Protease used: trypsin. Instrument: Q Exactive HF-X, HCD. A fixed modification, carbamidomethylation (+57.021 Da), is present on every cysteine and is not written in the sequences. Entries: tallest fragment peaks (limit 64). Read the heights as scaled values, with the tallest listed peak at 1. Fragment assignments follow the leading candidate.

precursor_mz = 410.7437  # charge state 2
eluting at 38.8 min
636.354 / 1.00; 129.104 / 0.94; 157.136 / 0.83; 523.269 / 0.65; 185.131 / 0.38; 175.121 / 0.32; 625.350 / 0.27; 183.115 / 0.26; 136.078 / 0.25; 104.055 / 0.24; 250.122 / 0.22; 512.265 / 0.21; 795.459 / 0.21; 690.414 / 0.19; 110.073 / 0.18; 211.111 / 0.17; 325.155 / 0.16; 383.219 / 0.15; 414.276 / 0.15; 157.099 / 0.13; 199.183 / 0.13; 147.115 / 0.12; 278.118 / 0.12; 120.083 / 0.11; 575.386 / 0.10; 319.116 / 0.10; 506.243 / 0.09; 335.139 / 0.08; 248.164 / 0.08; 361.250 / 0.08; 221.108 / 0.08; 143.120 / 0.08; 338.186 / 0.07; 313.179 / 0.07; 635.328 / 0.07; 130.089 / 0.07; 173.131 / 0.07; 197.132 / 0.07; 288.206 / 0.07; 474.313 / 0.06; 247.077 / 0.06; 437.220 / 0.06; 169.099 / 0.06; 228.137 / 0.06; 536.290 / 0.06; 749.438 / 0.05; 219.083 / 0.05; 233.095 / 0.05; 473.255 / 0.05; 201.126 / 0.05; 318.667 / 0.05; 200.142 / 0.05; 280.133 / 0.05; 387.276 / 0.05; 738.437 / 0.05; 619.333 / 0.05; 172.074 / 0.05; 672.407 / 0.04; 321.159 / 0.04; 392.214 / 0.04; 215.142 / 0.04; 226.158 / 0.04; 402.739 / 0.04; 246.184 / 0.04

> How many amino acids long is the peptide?
Number of residues: 7.

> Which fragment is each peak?
y1 +R (175.121) | y2 +Y (338.186) | y4 +NA (523.269) | y5 +L (636.354) | y6 +L (749.438) | b2 +AL (185.131) | y2-17 (321.159) | y4-17 (506.243) | y5-17 (619.333) | a2 (157.136) | immonium Y (136.078)

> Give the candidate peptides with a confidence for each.
ALLNAYR
Reliability: 0.95

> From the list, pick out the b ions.
b2.